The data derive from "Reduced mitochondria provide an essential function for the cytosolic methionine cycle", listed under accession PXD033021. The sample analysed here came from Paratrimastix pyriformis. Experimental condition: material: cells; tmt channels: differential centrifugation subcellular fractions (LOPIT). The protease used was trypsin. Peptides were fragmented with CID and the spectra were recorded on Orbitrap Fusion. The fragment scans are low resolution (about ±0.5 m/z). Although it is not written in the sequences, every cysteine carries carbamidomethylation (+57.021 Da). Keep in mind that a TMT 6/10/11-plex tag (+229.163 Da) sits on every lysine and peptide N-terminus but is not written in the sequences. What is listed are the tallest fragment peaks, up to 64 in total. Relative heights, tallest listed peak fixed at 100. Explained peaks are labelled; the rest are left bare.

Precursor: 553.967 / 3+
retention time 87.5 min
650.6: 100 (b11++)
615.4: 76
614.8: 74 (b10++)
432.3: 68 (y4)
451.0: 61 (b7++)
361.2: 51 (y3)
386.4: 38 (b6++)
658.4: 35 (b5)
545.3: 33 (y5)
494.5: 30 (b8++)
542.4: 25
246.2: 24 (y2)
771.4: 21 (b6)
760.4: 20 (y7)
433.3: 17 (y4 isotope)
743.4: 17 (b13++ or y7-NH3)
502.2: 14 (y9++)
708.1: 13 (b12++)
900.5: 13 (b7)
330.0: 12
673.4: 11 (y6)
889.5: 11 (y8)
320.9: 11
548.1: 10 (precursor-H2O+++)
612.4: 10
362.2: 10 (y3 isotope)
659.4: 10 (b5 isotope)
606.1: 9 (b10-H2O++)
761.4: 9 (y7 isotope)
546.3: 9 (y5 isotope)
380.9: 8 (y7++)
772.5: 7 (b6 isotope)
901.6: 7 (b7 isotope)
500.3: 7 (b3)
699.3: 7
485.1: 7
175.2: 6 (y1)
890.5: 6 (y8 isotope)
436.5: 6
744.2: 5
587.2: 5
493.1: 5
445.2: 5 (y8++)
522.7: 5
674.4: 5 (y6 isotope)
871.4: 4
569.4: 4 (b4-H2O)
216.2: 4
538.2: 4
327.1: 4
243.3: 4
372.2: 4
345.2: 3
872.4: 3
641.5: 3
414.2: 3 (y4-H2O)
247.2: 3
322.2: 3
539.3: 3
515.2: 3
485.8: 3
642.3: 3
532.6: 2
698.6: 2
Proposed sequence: QAASALESQLADAR
Estimated probability: 0.99
Alternative assignments: -
Molecular formula: C66[13C]4H119N20[15N]O25
Intensity explained: 77%
Cleavages seen: 10 of 13
Species: Paratrimastix pyriformis
Observed mass: 1658.879 Da
Order taken from the database: Q1-A3, S4-A5